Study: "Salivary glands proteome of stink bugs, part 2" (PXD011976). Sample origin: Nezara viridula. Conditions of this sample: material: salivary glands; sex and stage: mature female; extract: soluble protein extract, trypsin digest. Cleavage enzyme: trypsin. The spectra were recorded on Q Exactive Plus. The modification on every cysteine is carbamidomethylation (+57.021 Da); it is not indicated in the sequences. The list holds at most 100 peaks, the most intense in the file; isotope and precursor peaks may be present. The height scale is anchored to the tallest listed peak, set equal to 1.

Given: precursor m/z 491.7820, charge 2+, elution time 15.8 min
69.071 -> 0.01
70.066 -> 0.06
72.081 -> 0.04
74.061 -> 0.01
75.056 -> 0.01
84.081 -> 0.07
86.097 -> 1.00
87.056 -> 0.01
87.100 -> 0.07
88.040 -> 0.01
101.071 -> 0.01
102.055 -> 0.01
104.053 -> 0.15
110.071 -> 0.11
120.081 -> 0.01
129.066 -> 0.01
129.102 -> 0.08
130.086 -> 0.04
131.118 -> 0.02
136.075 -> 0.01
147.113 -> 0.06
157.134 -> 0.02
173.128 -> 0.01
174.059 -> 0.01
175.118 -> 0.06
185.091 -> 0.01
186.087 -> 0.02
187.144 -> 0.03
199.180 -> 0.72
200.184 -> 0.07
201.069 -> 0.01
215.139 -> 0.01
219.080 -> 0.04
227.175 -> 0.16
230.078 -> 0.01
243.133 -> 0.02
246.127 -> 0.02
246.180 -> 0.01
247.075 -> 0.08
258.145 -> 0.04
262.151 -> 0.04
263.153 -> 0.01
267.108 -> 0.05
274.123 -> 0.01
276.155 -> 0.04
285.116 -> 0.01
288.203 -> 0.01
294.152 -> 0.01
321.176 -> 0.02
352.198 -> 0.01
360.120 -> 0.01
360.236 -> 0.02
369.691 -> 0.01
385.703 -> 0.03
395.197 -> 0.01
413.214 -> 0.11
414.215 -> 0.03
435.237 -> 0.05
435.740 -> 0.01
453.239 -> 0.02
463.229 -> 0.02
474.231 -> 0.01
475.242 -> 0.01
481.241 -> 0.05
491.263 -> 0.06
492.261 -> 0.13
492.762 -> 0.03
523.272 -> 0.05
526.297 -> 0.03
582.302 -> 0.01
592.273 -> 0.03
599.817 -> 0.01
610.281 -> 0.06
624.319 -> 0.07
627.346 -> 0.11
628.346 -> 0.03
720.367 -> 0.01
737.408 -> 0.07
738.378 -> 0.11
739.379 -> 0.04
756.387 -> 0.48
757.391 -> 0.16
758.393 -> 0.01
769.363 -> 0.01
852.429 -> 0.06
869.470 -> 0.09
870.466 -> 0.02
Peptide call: LIETIHEK
Estimated probability: 0.99
Calculated monoisotopic mass: 981.5495 Da | Bond coverage: 7 of 7 | Source protein: Casein kinase I isoform alpha (NEZAVI_LOCUS13471, A0A9P0MWP2) | Protein's organism: Nezara viridula | Neutral mass: 981.549 Da
Explained peaks: 74.061 = imm(T), 84.081 = imm(K-NH3), 86.097 = imm(L/I), 87.100 = imm(L/I) iso1, 102.055 = imm(E), 110.071 = imm(H), 129.102 = y1-H2O, 130.086 = y1-NH3, 147.113 = y1, 187.144 = internal TI-CO, 199.180 = a2, 200.184 = a2 iso1, 215.139 = internal TI, 227.175 = b2, 243.133 = internal IE, 258.145 = y2-H2O, 267.108 = internal HE, 276.155 = y2, 352.198 = internal TIH, 369.691 = y6-H2O^2+, 413.214 = y3, 414.215 = y3 iso1, 435.237 = y7^2+, 435.740 = y7^2+ iso1, 481.241 = internal ETIH, 526.297 = y4, 627.346 = y5, 628.346 = y5 iso1, 738.378 = y6-H2O, 739.379 = y6-H2O iso1, 756.387 = y6, 757.391 = y6 iso1, 758.393 = y6 iso2, 869.470 = y7, 870.466 = y7 iso1